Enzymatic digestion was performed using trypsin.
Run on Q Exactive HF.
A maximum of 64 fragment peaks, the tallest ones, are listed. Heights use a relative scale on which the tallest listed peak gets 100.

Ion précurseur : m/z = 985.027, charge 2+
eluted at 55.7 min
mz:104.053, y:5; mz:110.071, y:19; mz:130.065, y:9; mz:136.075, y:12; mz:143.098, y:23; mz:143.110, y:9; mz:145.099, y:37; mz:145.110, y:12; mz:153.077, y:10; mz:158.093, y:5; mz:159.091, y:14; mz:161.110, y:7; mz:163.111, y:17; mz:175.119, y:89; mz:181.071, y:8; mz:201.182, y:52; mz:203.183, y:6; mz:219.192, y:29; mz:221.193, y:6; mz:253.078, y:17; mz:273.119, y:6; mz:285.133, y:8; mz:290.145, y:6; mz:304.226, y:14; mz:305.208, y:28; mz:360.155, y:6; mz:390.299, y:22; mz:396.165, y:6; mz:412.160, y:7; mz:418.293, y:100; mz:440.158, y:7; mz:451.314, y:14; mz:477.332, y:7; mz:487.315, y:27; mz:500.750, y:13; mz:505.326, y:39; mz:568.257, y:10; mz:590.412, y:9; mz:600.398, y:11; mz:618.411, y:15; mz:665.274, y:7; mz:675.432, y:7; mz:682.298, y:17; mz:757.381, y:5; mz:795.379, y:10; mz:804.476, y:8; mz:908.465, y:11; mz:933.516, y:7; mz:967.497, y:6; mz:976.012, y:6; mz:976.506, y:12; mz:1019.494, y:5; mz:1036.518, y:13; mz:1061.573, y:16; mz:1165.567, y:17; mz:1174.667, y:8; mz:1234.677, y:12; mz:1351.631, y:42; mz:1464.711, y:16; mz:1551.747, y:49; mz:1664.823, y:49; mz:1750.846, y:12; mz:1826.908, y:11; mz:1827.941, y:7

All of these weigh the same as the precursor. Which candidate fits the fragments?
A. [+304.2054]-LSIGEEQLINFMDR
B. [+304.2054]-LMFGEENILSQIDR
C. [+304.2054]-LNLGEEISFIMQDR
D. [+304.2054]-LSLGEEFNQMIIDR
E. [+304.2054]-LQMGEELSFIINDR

Best fit: A
Ion types: b and y; matched: 19 for A, 4 for B, 4 for C, 13 for D and 4 for E.

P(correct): 0.99
Fragment assignments:
* 418.29 = b1+
* 175.12 = y1+
* 1551.75 = y13+
* 1351.63 = y11+
* 505.33 = b2+
* 487.32 = b2-H2O+
* 390.30 = a1+
* 1165.57 = y9+
* 682.30 = y5+
* 1061.57 = b7+
* 1464.71 = y12+
* 618.41 = b3+
* 1036.52 = y8+
* 976.51 = parent-NH3++
* 600.40 = b3-H2O+
* 908.47 = y7+
* 795.38 = y6+
* 568.26 = y4+
* 590.41 = a3+
* 1174.67 = b8+
* 804.48 = b5+
* 477.33 = a2+
* 933.52 = b6+
* 675.43 = b4+
* 665.27 = y5-NH3+
* 273.12 = y2-NH3+
* 976.01 = parent-H2O++
* 290.15 = y2+
* 158.09 = y1-NH3+
* 1019.49 = y8-NH3+
* 104.05 = imm(M)